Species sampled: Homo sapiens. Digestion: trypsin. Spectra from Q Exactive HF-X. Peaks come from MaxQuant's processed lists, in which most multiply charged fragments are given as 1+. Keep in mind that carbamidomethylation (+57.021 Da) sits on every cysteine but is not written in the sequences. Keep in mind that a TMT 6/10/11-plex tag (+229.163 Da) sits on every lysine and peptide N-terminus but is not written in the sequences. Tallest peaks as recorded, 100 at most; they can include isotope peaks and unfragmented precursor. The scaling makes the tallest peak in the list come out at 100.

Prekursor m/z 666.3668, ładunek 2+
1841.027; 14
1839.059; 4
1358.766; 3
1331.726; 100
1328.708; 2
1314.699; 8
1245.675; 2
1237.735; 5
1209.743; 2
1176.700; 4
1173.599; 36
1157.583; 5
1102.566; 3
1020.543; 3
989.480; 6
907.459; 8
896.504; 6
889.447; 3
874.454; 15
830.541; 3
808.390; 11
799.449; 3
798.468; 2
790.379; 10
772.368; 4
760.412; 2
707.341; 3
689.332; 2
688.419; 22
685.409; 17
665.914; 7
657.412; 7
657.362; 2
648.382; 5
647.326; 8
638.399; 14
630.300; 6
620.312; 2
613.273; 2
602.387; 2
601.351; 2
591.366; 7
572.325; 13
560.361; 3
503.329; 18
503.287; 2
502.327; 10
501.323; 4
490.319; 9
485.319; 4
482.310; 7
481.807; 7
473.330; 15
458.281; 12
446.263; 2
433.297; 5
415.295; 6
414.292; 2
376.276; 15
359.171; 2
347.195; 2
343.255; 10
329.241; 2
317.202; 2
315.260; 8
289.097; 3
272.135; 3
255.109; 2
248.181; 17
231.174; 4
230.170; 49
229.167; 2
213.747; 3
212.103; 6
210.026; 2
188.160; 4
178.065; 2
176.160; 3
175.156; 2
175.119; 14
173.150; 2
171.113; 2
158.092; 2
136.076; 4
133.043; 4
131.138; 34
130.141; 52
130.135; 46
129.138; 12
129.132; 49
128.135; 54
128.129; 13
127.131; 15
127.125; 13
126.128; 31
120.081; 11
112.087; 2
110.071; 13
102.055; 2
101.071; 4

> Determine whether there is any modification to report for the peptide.
No, none.

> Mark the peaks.
y1	175.12
y5	647.33
y6	760.41
y7	874.45
y8	989.48
b1	343.26
b2	458.28
b3	572.33
b4	685.41
b6	896.50
y1-NH3	158.09
y2-NH3	272.14
y5-NH3	630.30
a1	315.26
a4	657.41
precursor-H2O(2+)	657.36
precursor	1331.73
int(PNF)	359.17
imm(R-NH3)	112.09
imm(F)	120.08
cleaved tag	230.17
reporter	126.13
reporter	127.13
reporter	127.13
reporter	128.13
reporter	128.14
reporter	129.13
reporter	129.14
reporter	130.14
reporter	130.14
reporter	131.14
cleaved tag+i	231.17

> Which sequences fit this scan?
LDNLPNFNR, 0.99

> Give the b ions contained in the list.
b1, b2, b3, b4 and b6.

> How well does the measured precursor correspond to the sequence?
Error -0.4 ppm vs. calculated m/z 666.3671.

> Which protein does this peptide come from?
Eukaryotic peptide chain release factor GTP-binding subunit ERF3B (GSPT2, Q8IYD1), residues 417 to 425; number of other genes with the same peptide: 1.